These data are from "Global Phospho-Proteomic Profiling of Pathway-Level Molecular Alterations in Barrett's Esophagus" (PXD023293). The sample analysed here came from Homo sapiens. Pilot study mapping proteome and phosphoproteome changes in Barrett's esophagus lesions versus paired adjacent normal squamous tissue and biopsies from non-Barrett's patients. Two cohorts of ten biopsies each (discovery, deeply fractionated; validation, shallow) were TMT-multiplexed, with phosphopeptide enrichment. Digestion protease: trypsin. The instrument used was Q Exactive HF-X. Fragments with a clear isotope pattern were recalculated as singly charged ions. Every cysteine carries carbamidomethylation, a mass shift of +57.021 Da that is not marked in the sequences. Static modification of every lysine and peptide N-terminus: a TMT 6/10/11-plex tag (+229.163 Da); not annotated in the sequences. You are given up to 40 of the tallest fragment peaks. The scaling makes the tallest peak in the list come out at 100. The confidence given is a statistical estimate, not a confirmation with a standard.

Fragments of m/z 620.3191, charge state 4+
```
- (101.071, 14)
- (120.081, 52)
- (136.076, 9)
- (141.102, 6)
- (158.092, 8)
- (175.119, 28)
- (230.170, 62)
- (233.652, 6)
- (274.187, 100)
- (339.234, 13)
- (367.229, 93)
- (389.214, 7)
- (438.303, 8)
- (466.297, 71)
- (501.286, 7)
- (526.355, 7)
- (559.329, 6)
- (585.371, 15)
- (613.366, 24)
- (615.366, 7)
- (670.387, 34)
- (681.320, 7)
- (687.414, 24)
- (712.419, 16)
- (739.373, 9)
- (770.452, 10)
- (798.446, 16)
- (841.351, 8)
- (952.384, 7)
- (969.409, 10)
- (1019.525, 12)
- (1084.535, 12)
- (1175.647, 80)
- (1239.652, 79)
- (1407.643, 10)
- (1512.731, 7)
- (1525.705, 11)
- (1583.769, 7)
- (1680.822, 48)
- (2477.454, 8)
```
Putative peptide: HVFGQPAKADQCYEDVR
How sure: confident, 99%
Mods: only the fixed ones | Calculated monoisotopic mass: 2477.2527 Da | Precursor mass error: -2.2 ppm | Explained intensity: 72% | Backbone bonds with an ion: 13 of 16 | From protein: Coronin-1A (CORO1A, P31146) | Position in protein: 13-29 | Organism: Homo sapiens | Order not shown by the fragments: K8-D10, Y13-E14
Fragment annotation:
101.07	Q immonium
120.08	F immonium
136.08	Y immonium
158.09	y1-NH3
175.12	y1
230.17	tag ion
233.65	b2 2+
274.19	y2
339.23	a1
367.23	b1
389.21	y3
438.30	a2
466.30	b2
526.36	int PAK
585.37	a3
613.37	b3
615.37	int AKAD
670.39	b4
681.32	y5
712.42	int PAKAD
770.45	a5
798.45	b5
841.35	y6
952.38	y7-NH3
969.41	y7
1512.73	y10
1583.77	y11
1680.82	y12